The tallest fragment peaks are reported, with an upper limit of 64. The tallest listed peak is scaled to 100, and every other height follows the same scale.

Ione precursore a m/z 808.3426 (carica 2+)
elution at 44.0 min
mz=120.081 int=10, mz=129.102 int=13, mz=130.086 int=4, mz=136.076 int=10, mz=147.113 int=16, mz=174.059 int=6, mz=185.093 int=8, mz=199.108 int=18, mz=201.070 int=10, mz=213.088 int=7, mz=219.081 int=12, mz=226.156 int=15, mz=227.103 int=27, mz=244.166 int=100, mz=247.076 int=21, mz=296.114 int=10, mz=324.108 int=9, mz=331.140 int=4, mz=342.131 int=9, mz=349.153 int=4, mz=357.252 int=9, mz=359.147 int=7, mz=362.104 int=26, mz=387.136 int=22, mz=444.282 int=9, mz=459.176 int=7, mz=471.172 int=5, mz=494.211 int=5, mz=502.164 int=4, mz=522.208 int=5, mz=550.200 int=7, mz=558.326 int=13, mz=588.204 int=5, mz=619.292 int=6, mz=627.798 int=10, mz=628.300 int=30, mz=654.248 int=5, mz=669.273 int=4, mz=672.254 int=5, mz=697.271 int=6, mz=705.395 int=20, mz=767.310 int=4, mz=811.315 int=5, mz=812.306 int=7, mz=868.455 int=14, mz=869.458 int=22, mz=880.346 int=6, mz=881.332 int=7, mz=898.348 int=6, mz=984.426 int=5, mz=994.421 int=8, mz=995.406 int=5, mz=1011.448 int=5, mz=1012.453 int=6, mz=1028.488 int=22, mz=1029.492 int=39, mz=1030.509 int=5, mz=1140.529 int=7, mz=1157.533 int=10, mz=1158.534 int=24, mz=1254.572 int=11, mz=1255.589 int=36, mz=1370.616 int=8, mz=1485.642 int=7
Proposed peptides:
1. MDDPEC[+57.0215]YFNSLPK: 99%
Elemental formula: C70H102N16O24S2
Precursor mass error: +0.8 ppm
Share of listed intensity explained: 62%
Bond coverage: 11 of 12
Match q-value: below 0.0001
Neutral mass: 1614.671 Da
Order not fixed by the main ion series: M1-D2
Peak annotations: 244.166 [y2] | 227.103 [internal PE] | 362.104 [b3] | 387.136 [internal PEC[+57.0215]] | 1028.488 [y8] | 247.076 [b2] | 705.395 [y6] | 199.108 [internal PE-CO] | 147.113 [y1] | 226.156 [y2-H2O] | 868.455 [y7] | 129.102 [y1-H2O] | 558.326 [y5] | 219.081 [a2] | 1254.572 [y10] | 627.798 [y10 2+] | 1157.533 [y9] | 136.076 [Imm-Y] | 120.081 [Imm-F] | 444.282 [y4] | 357.252 [y3] | 342.131 [internal DPE] | 185.093 [internal DP-CO] | 213.088 [internal DP] | 550.200 [internal PEC[+57.0215]Y] | 1012.453 [y8-NH3 isotope] | 697.271 [internal PEC[+57.0215]YF] | 619.292 [y10-NH3 2+] | 471.172 [internal C[+57.0215]YF] | 588.204 [b5] | 1011.448 [y8-NH3] | 811.315 [internal PEC[+57.0215]YFN] | 349.153 [internal FNS] | 502.164 [internal DPEC[+57.0215]] | 331.140 [internal FNS-H2O] | 130.086 [y1-NH3]

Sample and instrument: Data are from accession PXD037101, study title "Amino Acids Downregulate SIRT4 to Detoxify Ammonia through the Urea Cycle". The sample was prepared from Mus musculus. Protease: trypsin. Mass spectrometer Orbitrap Fusion Lumos, fragmentation HCD.